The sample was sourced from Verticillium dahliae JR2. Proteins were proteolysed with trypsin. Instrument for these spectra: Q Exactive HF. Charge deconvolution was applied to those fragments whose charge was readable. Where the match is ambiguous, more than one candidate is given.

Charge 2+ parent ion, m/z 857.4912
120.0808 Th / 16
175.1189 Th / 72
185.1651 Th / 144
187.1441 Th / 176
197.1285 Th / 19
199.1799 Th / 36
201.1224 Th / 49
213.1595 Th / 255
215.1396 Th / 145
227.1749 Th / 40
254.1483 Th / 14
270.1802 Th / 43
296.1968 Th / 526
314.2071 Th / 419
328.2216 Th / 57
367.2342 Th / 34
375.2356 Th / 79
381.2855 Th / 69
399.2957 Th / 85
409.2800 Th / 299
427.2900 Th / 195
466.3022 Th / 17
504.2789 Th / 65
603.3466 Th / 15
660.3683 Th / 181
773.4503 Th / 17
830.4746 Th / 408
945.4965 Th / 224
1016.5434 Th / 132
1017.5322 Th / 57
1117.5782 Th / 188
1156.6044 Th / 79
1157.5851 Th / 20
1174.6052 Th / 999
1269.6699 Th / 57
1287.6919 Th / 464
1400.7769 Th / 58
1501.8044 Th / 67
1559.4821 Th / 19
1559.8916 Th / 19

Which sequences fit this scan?
IVTIIGTADGLGVESLR (very high)

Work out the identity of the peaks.
| m/z | ion |
|---|---|
| 175.12 | y_1 |
| 185.17 | a_2 |
| 187.14 | internal TI-CO |
| 197.13 | internal TI-H2O |
| 199.18 | internal II-CO |
| 201.12 | internal VT |
| 213.16 | b_2 |
| 215.14 | internal TI |
| 227.17 | internal II |
| 270.18 | internal LGV |
| 296.20 | b_3-H2O |
| 314.21 | b_3 |
| 328.22 | internal TII |
| 375.24 | y_3 |
| 399.30 | a_4 |
| 409.28 | b_4-H2O |
| 427.29 | b_4 |
| 504.28 | y_4 |
| 603.35 | y_5 |
| 660.37 | y_6 |
| 773.45 | y_7 |
| 830.47 | y_8 |
| 945.50 | y_9 |
| 1016.54 | y_10 |
| 1117.58 | y_11 |
| 1156.60 | y_12-H2O |
| 1157.59 | y_12-NH3 |
| 1174.61 | y_12 |
| 1269.67 | y_13-H2O |
| 1287.69 | y_13 |
| 1400.78 | y_14 |
| 1501.80 | y_15 |

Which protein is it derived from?
Biotin carboxylase (BJF96_g3229, A0AA44WMY0), residues 1724 to 1740; number of other genes with the same peptide: 1.

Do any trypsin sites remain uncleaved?
No site was missed.

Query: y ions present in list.
y1, y3, y4, y5, y6, y7, y8, y9, y10, y11, y12, y13, y14 and y15.

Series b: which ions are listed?
b2, b3 and b4.